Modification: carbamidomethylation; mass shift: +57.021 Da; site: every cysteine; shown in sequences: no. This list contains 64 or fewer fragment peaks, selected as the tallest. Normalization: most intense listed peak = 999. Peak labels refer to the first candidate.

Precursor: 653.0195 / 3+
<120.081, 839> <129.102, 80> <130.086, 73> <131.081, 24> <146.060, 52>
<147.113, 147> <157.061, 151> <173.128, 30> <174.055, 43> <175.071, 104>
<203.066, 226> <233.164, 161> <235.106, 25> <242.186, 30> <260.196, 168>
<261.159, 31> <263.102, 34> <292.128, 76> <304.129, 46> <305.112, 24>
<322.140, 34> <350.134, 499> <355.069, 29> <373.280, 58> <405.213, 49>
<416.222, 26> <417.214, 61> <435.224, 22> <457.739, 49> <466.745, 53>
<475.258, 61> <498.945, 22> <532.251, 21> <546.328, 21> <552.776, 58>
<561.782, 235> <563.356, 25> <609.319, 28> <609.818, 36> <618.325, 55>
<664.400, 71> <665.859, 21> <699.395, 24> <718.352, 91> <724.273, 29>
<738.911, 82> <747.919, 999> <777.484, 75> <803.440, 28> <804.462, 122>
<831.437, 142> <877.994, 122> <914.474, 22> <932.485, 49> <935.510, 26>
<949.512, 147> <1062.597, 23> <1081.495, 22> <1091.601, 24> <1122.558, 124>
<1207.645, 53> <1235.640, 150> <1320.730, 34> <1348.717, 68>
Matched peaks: {"147.113": "y_1", "260.196": "y_2", "373.280": "y_3", "563.356": "y_4", "664.400": "y_5", "777.484": "y_6", "699.395": "y_11(2+)", "747.919": "y_12(2+)", "804.462": "y_13(2+)", "877.994": "y_14(2+)", "935.510": "y_15(2+)", "203.066": "b_2", "350.134": "b_3", "1081.495": "b_9", "129.102": "y_1-18", "130.086": "y_1-17", "242.186": "y_2-18", "546.328": "y_4-17", "738.911": "y_12-18(2+)", "532.251": "b_9-18(2+)", "175.071": "a_2", "322.140": "a_3", "233.164": "int. FI-28", "235.106": "int. DF-28", "261.159": "int. FI", "263.102": "int. DF", "292.128": "int. TW(+3.99)", "405.213": "int. LTW(+3.99)", "718.352": "int. PYRDSV", "120.081": "immonium F"}
First choice: SDFIPYRDSVLTW(+3.99)LLK
Certainty: strong
Elemental formula: C92H141N21O26
Calculated monoisotopic mass: 1956.0357 Da
Precursor error: +0.5 ppm
Intensity explained: 68%
Cleavages seen: 12 of 15
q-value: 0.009
Organism: Homo sapiens
Measured neutral mass: 1956.037 Da
Stretches of unproven order: Y6-S9

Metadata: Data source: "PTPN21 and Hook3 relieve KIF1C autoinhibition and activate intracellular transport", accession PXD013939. The sample was taken from Homo sapiens. Sample conditions: material: purified recombinant KIF1C-GFP; treatment: none (KIF1C alone); salt: 150 mM NaCl. Digestion: trypsin. Which instrument? Orbitrap Fusion.